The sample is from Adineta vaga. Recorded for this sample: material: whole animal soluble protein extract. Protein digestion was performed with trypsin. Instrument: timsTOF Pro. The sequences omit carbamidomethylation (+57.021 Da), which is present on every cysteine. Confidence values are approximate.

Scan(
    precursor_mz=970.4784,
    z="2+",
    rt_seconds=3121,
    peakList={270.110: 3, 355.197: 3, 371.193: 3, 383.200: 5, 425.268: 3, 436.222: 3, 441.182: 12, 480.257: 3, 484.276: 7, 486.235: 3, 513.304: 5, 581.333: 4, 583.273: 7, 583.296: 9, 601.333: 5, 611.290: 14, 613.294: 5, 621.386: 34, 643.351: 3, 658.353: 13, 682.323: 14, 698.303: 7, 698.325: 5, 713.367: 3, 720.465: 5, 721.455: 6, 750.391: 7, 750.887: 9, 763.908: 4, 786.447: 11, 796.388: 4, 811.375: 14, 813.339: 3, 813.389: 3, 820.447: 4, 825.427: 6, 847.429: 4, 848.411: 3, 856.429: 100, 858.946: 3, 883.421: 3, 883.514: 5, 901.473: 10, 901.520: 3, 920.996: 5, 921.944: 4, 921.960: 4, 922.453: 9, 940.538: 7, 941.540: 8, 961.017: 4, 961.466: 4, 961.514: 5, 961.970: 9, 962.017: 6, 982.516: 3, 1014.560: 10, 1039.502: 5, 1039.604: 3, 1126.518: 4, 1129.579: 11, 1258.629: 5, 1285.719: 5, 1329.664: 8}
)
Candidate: PMPDGLAEDIDKGEVTPR
Assignment confidence: firm, 99%
Modifications: none; Elemental formula: C82H134N22O30S; Calculated mass: 1938.9357 Da; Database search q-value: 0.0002; Observed mass: 1938.942 Da; Residues whose order the peaks leave open: P3-D4, G5-L6, E14-P17
Ion assignments:
mz,ion
856.429,y16++
811.375,b8
682.323,b7
611.290,b6
658.353,y6
441.182,b4
1129.579,y10
786.447,y7
901.473,y8
1014.560,y9
583.296,a6
750.887,y14++ isotope
961.970,precursor-NH3++
1329.664,y12
583.273,PDGLAE internal
750.391,y14++
601.333,y5
1258.629,y11
847.429,y16-H2O++
961.466,precursor-H2O++
921.944,y17++
883.421,b17++
713.367,y13-NH3++
371.193,GLAE internal
270.110,PDG internal